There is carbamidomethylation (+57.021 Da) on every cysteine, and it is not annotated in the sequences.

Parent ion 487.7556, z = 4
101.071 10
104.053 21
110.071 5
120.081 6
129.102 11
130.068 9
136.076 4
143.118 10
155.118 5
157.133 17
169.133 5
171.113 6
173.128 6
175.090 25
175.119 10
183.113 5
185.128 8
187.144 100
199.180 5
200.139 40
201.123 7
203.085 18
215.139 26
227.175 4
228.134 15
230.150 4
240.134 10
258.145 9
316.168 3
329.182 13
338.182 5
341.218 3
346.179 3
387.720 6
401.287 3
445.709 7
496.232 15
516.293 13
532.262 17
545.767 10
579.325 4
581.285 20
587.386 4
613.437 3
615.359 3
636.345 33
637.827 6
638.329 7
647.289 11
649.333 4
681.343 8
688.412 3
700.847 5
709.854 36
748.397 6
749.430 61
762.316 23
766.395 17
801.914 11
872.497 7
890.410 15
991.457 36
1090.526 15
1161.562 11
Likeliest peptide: TLMALGSLAVTKN[Deamidated]DGHYR
Posterior probability: 99%
Theoretical neutral mass: 1946.9884 Da
Precursor mass error: +2.5 ppm
Intensity explained: 69%
Bond coverage: 15 of 17
Neutral mass: 1946.993 Da
Order taken from the database: T1-L2, G15-H16
Peak annotations: immonium M (104.053), immonium H (110.071), immonium Y (136.076), int(LG-CO) (143.118), int(AL-CO) (157.133), int(LG) (171.113), int(SL-CO) (173.128), int(MA-CO) (175.090), y1 (175.119), int(SL-H2O) (183.113), int(AL) (185.128), a2 (187.144), int(SL) (201.123), int(MA) (203.085), b2 (215.139), int(TK) (230.150), int(LGS-H2O) (240.134), int(LGS) (258.145), int(LMA) (316.168), int(ALGS) (329.182), y2 (338.182), b3 (346.179), y7 2+ (445.709), y8 2+ (496.232), y4 (532.262), y9 2+ (545.767), y10 2+ (581.285), y11 2+ (637.827), y11 2+ 13C (638.329), y5 (647.289), y12 2+ (681.343), y13-H2O 2+ (700.847), y13 2+ (709.854), y6 (762.316), y14 2+ (766.395), y15 2+ (801.914), y7 (890.410), y8 (991.457), y9 (1090.526), y10 (1161.562)

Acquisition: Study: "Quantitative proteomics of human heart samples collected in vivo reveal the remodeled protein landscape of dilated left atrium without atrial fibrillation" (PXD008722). Species: Homo sapiens. Recorded for this sample: material: right atrium biopsy; clinical group: mitral valve regurgitation; fraction: 5. The digest was prepared with trypsin. Instrument and fragmentation method: Q Exactive, HCD.